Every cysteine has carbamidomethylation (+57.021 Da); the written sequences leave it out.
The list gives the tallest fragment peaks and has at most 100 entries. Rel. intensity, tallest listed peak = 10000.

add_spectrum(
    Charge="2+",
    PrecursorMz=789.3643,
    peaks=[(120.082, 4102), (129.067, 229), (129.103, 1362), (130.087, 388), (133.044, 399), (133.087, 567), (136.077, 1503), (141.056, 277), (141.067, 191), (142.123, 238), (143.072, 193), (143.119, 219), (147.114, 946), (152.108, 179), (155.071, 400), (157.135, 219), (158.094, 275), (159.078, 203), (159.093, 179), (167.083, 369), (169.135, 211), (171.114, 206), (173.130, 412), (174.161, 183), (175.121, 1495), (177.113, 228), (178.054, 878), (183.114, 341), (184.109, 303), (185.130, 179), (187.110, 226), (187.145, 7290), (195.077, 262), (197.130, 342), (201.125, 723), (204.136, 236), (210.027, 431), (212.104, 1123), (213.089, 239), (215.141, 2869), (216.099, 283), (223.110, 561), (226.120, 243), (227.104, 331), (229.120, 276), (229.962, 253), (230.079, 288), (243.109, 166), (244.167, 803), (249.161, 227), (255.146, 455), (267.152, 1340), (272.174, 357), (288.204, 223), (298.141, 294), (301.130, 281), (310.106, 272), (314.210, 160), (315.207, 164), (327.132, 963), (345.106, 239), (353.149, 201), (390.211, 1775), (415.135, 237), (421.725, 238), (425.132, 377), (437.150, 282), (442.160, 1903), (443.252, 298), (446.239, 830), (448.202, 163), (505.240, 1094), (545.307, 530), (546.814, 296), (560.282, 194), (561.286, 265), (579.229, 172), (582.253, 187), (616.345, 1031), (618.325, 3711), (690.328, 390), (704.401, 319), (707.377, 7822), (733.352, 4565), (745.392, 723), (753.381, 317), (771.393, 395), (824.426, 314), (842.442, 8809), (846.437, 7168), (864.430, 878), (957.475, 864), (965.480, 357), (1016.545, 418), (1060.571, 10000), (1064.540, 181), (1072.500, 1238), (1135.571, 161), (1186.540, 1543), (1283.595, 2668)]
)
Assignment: FFPNDDPEAVSSPR
Reliability: 99%
Modifications: none
Elemental formula: C70H100N18O24
Calculated mass: 1576.7158 Da
Mass error: -1.1 ppm
Explained intensity: 30%
Source protein: Ribosomal protein S6 kinase delta-1 (RPS6KC1, Q96S38)
Location: 572-585
Organism: Homo sapiens
Order not shown by the fragments: none
Peak labels:
175.121  y1
272.174  y2
446.239  y4
545.307  y5
616.345  y6
745.392  y7
842.442  y8
421.725  y8++
957.475  y9
1072.500  y10
1186.540  y11
1283.595  y12
158.094  y1-NH3
255.146  y2-NH3
824.426  y8-H2O
267.152  a2
298.141  int(PEA)
327.132  int(PND)
345.106  int(NDD)
442.160  int(PNDD)
120.082  imm. F

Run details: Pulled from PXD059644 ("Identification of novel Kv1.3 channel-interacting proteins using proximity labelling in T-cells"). The material is from Homo sapiens. Conditions of this sample: strain: Jurkat clone E6-1; material: cells; medium: RPMI-1640 with 10% FBS. Proteolysis was carried out with trypsin. Spectra were acquired on Q Exactive. Fragment m/z values are singly charged equivalents where a charge could be assigned, and as recorded otherwise.